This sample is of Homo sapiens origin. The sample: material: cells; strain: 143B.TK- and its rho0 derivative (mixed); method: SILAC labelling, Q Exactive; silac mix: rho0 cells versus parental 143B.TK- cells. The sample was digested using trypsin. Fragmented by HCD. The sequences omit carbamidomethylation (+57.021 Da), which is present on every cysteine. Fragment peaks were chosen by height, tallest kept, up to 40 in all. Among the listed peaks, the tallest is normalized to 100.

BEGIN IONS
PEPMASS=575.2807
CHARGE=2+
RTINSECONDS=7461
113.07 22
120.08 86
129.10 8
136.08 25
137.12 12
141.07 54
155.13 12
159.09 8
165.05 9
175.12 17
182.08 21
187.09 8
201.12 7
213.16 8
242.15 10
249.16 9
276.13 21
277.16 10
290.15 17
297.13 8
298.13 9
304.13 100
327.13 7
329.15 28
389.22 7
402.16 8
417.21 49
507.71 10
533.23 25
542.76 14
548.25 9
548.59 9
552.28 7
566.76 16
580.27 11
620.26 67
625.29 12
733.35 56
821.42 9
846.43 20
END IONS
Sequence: [+43.0058]-PYLISGADDR, 0.99
Mods: carbamylation on the N-terminus
Chemical formula: C49H76N14O18
Calculated mass: 1148.5462 Da
Precursor error: +0.6 ppm
Bond coverage: 7 of 9
Organism: Homo sapiens
Order not fixed by the main ion series: G6-D8
Peak assignments: 175.12 y1, 290.15 y2, 533.23 y5, 620.26 y6, 733.35 y7, 846.43 y8, 141.07 b1, 304.13 b2, 417.21 b3, 113.07 a1, 276.13 a2, 389.22 a3, 201.12 int IS, 249.16 int YL-CO, 277.16 int YL, 136.08 immonium Y